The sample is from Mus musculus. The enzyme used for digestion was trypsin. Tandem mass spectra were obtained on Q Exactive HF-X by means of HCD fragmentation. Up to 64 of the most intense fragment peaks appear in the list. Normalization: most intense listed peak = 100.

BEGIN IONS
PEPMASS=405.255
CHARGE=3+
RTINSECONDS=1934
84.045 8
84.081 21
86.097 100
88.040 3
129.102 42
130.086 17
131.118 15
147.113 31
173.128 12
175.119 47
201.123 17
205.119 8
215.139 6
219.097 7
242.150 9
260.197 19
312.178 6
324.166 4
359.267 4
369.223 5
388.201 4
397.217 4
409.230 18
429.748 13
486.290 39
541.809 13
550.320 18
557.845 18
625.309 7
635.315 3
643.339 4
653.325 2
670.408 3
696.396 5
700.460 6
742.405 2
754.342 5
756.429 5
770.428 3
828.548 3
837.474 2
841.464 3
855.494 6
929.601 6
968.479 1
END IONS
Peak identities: 147.113: y1, 260.197: y2, 359.267: y3, 700.460: y6, 828.548: y7, 929.601: y8, 557.845: y10++, 643.339: b6, 742.405: b7, 855.494: b8, 130.086: y1-NH3, 837.474: b8-H2O, 129.102: a2, 84.045: imm E-H2O, 84.081: imm K-NH3, 86.097: imm L/I
Match: VGQTKEVLVIK
Match probability: 0.99
PTMs: none; Intensity explained: 50%; Bond coverage: 9 of 10; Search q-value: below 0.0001; Source protein: SWI/SNF-related matrix-associated actin-dependent regulator of chromatin subfamily A containing DEAD/H box 1 (Smarcad1, Q04692); Position in protein: 961-971
Probably mixed in: VEVSHVTLEDTPHR, charge 4, m/z 405.46; its peaks: 175.119: y1, 312.178: y2, 409.230: y3, 625.309: y5, 754.342: y6, 968.479: y8